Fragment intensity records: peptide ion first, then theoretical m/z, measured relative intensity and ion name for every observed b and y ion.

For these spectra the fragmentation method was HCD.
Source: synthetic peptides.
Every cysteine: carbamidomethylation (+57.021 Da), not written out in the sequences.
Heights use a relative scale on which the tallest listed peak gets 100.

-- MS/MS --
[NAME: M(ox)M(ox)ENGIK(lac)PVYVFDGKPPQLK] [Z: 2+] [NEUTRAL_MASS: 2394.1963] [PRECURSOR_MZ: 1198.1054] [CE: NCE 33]
n,质荷比,相对强度,归属
1,582.361,100,y5
2,1487.826,34,y13
3,767.477,18,y7
4,295.078,16,b2
5,595.185,15,b5
6,485.308,13,y4
7,1029.573,8,y9
8,708.269,8,b6
9,1687.942,8,y14
10,424.121,8,b3
11,1128.641,7,y10
12,882.504,6,y8
13,538.164,6,b4
14,1291.704,5,y11
15,1858.047,3,y16
16,147.113,2,y1

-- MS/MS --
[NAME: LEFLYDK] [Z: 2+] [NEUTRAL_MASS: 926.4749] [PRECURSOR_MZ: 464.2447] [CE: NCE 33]
n,质荷比,相对强度,归属
1,425.203,100,y3
2,262.140,81,y2
3,685.356,77,y5
4,243.134,53,b2
5,147.113,40,y1
6,814.398,35,y6
7,538.287,35,y4
8,390.202,18,b3

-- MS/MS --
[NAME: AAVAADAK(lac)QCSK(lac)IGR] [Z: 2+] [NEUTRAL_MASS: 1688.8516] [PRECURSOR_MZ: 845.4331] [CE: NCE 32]
n,质荷比,相对强度,归属
1,242.150,100,b3
2,232.140,84,y2
3,313.187,53,b4
4,175.119,46,y1
5,143.081,41,b2
6,632.373,34,y5
7,345.224,30,y3
8,384.224,22,b5
9,545.341,19,y4
10,570.288,16,b7
11,499.251,10,b6
12,920.462,4,y7
13,1515.747,2,b14
14,1345.642,2,b12
15,770.404,2,b8
16,1458.726,1,b13

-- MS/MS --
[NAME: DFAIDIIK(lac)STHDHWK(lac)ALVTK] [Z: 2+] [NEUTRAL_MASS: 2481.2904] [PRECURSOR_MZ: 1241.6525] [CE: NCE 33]
n,质荷比,相对强度,归属
1,334.140,100,b3
2,263.103,90,b2
3,562.251,65,b5
4,675.335,36,b6
5,248.160,36,y2
6,447.224,34,b4
7,1012.000,34,b16^2
8,347.229,27,y3
9,1494.770,26,y12
10,147.113,20,y1
11,1054.604,17,y8
12,460.313,13,y4
13,1313.674,13,b11
14,531.350,12,y5
15,731.466,12,y6

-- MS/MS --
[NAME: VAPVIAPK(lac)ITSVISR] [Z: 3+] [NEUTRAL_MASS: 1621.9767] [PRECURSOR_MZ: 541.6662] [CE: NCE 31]
n,质荷比,相对强度,归属
1,662.383,100,y6
2,536.822,89,y9^2
3,171.113,71,b2
4,175.119,67,y1
5,775.467,63,y7
6,474.303,48,y4
7,551.355,37,b6
8,678.417,26,y12^2
9,268.166,22,b3
10,1072.636,20,y9
11,375.235,17,y3
12,848.524,15,b8
13,561.336,10,y5
14,367.234,8,b4
15,1143.673,7,y10
16,481.308,6,b9^2
17,488.295,5,y8^2

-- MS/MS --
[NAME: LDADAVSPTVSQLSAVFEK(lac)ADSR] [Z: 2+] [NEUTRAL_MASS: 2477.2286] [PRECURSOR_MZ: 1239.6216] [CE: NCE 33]
n,质荷比,相对强度,归属
1,262.151,100,y2
2,1509.754,82,y13
3,175.119,78,y1
4,1181.580,66,y10
5,924.442,58,y7
6,1806.923,54,y16
7,1023.511,44,y8
8,1294.664,43,y11
9,229.118,42,b2
10,486.219,41,b5
11,1422.722,38,y12
12,1893.955,35,y17
13,300.155,32,b3
14,448.215,30,y4
15,415.182,29,b4
16,648.331,21,y5
17,1094.548,21,y9
18,1701.869,21,b17
19,1709.870,20,y15
20,777.374,15,y6
21,377.178,15,y3

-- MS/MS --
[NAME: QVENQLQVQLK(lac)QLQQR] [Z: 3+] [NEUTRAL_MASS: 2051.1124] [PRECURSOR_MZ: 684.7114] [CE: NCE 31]
n,质荷比,相对强度,归属
1,672.379,100,y5
2,175.119,99,y1
3,1067.548,77,b9
4,872.495,76,y6
5,599.278,63,b5
6,228.134,62,b2
7,431.236,62,y3
8,303.178,60,y2
9,985.579,59,y7
10,1113.637,43,y8
11,544.320,36,y4
12,1212.706,30,y9
13,357.177,30,b3
14,1180.632,25,b10
15,471.220,25,b4
16,712.362,23,b6
17,436.751,21,y6^2
18,840.421,19,b7
19,939.489,13,b8
20,939.508,13,b15^2
21,493.293,9,y7^2
22,1340.765,6,y10
23,1380.748,4,b11
24,791.457,3,y12^2
25,336.693,3,y5^2
26,606.857,3,y9^2
27,848.479,1,y13^2

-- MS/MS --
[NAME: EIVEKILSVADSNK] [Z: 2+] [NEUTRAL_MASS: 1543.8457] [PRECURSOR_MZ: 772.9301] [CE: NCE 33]
n,质荷比,相对强度,归属
1,1284.705,100,b12
2,261.156,39,y2
3,1197.672,29,b11
4,147.113,19,y1
5,243.134,11,b2
6,720.352,8,y7
7,599.340,6,b5
8,348.188,6,y3
9,833.436,5,y8
10,633.320,5,y6
11,342.202,4,b3
12,642.856,3,b12^2
13,471.245,3,b4
14,463.215,2,y4

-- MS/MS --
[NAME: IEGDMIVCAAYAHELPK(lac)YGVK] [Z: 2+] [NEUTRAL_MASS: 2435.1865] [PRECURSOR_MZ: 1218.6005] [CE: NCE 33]
n,质荷比,相对强度,归属
1,763.435,100,y6
2,546.223,53,b5
3,147.113,43,y1
4,415.182,38,b4
5,1376.721,35,y11
6,1005.562,32,y8
7,1142.620,28,y9
8,243.134,22,b2

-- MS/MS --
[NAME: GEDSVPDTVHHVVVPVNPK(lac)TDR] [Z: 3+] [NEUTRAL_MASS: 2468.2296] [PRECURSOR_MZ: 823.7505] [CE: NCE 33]
n,质荷比,相对强度,归属
1,991.526,100,y17^2
2,998.527,94,y8
3,1196.663,55,y10
4,1295.732,36,y11
5,187.071,31,b2
6,175.119,29,y1
7,1097.595,29,y9
8,1432.791,29,y12
9,389.130,21,b4
10,802.405,20,y6
11,302.098,18,b3
12,785.428,14,y13^2
13,688.362,13,y5
14,1142.090,7,y20^2
15,1372.649,6,b13
16,901.474,6,y7
17,1084.577,6,y19^2
18,344.685,6,y5^2
19,488.199,6,b5
20,686.828,5,b13^2
21,1569.850,4,y13
22,1471.718,4,b14
23,1041.061,4,y18^2
24,499.767,4,y8^2
25,1273.581,4,b12
26,716.899,3,y12^2
27,943.000,2,y16^2
28,391.194,2,y3